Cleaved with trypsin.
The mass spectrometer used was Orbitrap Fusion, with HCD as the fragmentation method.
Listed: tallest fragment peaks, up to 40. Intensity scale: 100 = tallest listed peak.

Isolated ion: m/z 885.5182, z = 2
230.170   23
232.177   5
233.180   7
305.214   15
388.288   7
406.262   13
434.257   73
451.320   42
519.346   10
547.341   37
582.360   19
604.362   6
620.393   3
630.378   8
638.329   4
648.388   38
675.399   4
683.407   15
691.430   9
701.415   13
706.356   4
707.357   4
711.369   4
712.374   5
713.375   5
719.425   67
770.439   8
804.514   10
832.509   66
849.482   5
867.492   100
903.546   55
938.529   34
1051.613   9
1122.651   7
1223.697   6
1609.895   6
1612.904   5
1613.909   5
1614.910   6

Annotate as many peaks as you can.
451.320 = y1, 582.360 = y2, 683.407 = y3, 770.439 = y4, 867.492 = y5, 938.529 = y6, 1051.613 = y7, 1122.651 = y8, 1223.697 = y9, 434.257 = b1, 547.341 = b2, 648.388 = b3, 719.425 = b4, 832.509 = b5, 903.546 = b6, 849.482 = y5-H2O, 630.378 = b3-H2O, 701.415 = b4-H2O, 406.262 = a1, 519.346 = a2, 620.393 = a3, 691.430 = a4, 804.514 = a5, 305.214 = cleaved tag

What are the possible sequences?
* (tmtpro)-EITALAPSTMK(tmtpro) 0.99